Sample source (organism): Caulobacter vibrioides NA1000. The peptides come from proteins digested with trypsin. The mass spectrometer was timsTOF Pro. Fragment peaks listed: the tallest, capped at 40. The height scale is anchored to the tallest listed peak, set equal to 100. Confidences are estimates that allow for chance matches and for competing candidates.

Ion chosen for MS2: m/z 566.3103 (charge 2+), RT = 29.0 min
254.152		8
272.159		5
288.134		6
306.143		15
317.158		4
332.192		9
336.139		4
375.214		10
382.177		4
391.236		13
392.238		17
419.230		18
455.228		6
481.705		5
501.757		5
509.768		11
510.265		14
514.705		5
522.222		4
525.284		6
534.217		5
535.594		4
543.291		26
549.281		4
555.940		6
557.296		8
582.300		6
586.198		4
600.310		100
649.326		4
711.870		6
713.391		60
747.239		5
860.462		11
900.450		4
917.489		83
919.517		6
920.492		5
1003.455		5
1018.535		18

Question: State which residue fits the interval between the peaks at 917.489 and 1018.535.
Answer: gap=101.046; residue=threonine (T); residue mass=101.048

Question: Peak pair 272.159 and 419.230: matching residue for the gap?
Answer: Taking the difference yields 147.071, in agreement with phenylalanine (F), residue mass 147.068.

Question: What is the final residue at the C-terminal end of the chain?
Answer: It is lysine (K).

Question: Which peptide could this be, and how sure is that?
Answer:
  ITGFLGPNGAGK, high

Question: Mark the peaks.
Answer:
600.310	y7
917.489	y10
713.391	y8
543.291	y6
1018.535	y11
419.230	b4
306.143	int. TGF
510.265	y11(2+) isotope
391.236	a4
860.462	y9
509.768	y11(2+)
332.192	y4
557.296	prec-18(2+)
254.152	b3-18
288.134	int. TGF-18
272.159	b3
900.450	y10-17

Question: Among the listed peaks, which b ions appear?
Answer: b3 and b4.

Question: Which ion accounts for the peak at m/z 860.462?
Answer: The ion y9 gives the peak at m/z 860.462; it corresponds to the last 9 residues (FLGPNGAGK), charge 1+.

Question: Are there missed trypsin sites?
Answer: Missed cleavages: none.